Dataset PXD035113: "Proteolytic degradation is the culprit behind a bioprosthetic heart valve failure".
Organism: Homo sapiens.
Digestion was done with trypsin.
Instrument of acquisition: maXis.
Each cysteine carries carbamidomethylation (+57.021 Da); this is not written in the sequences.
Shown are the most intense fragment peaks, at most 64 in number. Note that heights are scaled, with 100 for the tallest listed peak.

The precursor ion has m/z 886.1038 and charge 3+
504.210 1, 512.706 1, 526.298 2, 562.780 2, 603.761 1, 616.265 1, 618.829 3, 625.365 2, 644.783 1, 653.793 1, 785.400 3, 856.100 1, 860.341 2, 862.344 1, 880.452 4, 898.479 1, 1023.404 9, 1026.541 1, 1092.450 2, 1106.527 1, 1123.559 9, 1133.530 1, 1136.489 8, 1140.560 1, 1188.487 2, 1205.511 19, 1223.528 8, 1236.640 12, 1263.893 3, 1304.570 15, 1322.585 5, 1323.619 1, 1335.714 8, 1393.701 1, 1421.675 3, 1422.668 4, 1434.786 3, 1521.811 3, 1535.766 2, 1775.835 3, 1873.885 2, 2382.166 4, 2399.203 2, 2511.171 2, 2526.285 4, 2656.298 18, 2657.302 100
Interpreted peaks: no ion series assigned
Candidates: no peptide assigned
Neutral mass: 2655.290 Da